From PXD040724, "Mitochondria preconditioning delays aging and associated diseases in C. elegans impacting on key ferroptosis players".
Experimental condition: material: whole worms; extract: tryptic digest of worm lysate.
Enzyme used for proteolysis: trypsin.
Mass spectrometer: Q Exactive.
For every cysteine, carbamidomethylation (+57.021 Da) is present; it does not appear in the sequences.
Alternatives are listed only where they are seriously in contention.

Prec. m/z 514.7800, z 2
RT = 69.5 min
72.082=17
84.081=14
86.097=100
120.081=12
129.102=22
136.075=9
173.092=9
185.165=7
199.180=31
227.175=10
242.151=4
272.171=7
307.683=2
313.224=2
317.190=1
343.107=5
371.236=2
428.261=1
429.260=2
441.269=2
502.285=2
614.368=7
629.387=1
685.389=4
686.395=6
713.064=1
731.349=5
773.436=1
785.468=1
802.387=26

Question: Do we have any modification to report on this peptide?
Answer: None to report.

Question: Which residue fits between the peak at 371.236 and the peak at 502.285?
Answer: Between the peaks lies a gap of 131.049, matching methionine (M), for which the residue mass is 131.040.

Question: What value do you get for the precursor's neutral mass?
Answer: M = (m/z − 1.00728) × 2 = 1027.545 Da.

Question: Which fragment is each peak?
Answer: y2 +PR 272.17, y3 +V 371.24, y4 +M 502.29, y6 +DN 731.35, y7 +A 802.39, b2 +LI 227.18, a2 199.18, immonium V 72.08, immonium L/I 86.10

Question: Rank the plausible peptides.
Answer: LIADNMVPR (0.99)

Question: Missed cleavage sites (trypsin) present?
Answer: None present.

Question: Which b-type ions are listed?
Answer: b2.

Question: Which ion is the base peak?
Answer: The identity of the m/z 86.097 peak is immonium L/I: the immonium ion of leucine or isoleucine.

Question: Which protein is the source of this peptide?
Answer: Small ribosomal subunit protein uS5m (mrps-5, Q93425), residues 389 to 397.